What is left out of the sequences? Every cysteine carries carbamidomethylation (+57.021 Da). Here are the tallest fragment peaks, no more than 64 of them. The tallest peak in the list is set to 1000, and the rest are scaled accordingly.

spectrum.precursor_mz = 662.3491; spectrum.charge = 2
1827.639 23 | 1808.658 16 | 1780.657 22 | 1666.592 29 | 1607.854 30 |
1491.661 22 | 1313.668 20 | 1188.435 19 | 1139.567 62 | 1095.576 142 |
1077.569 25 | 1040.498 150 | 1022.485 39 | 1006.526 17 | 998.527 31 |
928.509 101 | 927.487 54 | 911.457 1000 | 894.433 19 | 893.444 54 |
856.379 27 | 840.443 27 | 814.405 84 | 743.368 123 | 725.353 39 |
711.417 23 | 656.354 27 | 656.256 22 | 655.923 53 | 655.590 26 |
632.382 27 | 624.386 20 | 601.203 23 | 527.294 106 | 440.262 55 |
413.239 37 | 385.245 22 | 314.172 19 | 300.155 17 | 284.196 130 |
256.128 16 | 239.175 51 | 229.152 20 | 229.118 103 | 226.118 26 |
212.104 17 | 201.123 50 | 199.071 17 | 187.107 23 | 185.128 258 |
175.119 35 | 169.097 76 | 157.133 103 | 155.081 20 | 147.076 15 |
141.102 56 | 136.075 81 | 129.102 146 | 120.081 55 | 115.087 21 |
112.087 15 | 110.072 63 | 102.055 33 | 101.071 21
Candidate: ALVEPASESPRPA
Posterior probability: 99%
Runners-up: -
Modifications: none
Formula: C57H94N16O20
Bond coverage: 8 of 12
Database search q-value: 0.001
Source protein: Na(+)/H(+) exchange regulatory cofactor NHE-RF1 (Nherf1, P70441)
Protein's organism: Mus musculus
Measured neutral mass: 1322.684 Da
Order not fixed by the main ion series: A1-L2, S7-E8, P10-R11, P12-A13
Fragment matches: 102.055 -> imm. E | 112.087 -> imm. R-NH3 | 157.133 -> a_2 | 169.097 -> y_2-H2O | 185.128 -> b_2 | 187.107 -> y_2 | 201.123 -> int(VE-CO) | 229.118 -> int(VE) | 256.128 -> int(PAS) | 284.196 -> b_3 | 385.245 -> a_4 | 413.239 -> b_4 | 440.262 -> y_4 | 527.294 -> y_5 | 725.353 -> y_7-H2O | 743.368 -> y_7 | 814.405 -> y_8 | 893.444 -> y_9-H2O | 894.433 -> y_9-NH3 | 911.457 -> y_9 | 1022.485 -> y_10-H2O | 1040.498 -> y_10 | 1139.567 -> y_11

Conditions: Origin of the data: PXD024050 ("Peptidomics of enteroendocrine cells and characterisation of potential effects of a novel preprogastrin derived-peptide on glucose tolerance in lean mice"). Taxonomy: Mus musculus. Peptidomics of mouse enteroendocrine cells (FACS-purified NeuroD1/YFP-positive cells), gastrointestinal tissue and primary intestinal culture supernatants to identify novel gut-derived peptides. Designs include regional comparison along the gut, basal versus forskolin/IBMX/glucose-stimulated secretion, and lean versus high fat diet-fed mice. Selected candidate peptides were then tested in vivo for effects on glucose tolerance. The peptides were analyzed without enzymatic digestion. Instrument | Q Exactive.